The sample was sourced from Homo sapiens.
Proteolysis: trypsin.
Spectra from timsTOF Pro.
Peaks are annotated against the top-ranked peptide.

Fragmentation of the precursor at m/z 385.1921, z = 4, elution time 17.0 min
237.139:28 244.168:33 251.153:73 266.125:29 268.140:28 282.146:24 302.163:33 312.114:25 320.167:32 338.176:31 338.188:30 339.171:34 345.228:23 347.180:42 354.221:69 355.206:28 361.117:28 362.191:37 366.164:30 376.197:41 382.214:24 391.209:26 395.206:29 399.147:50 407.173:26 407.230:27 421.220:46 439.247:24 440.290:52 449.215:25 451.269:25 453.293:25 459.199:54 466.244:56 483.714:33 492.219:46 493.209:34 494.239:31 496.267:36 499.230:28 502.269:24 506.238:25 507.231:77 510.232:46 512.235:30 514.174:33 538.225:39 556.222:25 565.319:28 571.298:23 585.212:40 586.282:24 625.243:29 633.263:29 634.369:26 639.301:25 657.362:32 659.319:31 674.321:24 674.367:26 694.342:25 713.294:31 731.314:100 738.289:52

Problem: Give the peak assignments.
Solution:
| m/z | ion |
|---|---|
| 731.314 | y6 |
| 507.231 | y4 |
| 466.244 | b4 |
| 399.147 | int(SHC[Propionamide]) |
| 339.171 | b6-NH3++ |
| 514.174 | int(SHC[Propionamide]D) |
| 320.167 | b3-H2O |
| 713.294 | y6-H2O |
| 494.239 | int(HQVE) |
| 366.164 | y6++ |
| 338.188 | b3 |
| 512.235 | int(ISHC[Propionamide]) |
| 565.319 | b5 |
| 449.215 | b4-NH3 |
| 694.342 | b6 |
| 282.146 | y7+++ |

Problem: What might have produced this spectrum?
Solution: SLHQVEISHC[Propionamide]DAK - 99%

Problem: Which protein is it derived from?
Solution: Nischarin (NISCH, Q9Y2I1), residues 218 to 230.